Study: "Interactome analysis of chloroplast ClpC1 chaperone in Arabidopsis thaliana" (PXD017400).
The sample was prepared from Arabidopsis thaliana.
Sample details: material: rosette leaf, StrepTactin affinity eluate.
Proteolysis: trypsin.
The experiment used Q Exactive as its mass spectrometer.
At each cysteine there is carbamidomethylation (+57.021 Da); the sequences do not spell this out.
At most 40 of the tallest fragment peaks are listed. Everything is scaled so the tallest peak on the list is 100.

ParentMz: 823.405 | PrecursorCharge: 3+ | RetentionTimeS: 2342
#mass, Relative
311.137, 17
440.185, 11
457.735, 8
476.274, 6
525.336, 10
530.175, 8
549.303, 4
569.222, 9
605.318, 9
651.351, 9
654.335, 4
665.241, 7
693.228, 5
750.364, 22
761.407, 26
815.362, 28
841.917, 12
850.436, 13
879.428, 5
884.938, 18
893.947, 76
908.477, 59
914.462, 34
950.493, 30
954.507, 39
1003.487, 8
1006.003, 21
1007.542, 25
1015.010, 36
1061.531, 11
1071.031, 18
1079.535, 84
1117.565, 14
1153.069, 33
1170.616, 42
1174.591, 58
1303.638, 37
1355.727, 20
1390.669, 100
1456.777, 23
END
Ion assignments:
476.274: y4
605.318: y5 +E
761.407: y7 +GV
908.477: y8 +F
1007.542: y9 +V
1170.616: y10 +Y
1355.727: y12 +GK
1456.777: y13 +T
850.436: y15 2+ +QD
893.947: y16 2+ +S
950.493: y17 2+ +I
1015.010: y18 2+ +E
1079.535: y19 2+ +E
1153.069: y20 2+ +F
311.137: b2 +YF
440.185: b3 +E
569.222: b4 +E
841.917: y15-NH3 2+
884.938: y16-H2O 2+
1006.003: y18-H2O 2+
1071.031: y19-NH3 2+
Hits:
* YFEEISQDTGKYVFGVEDTLK (very strong)
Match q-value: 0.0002 | Precursor neutral mass: 2467.193 Da | Order not fixed by the main ion series: Q7-D8, G10-K11, G15-V16, D18-K21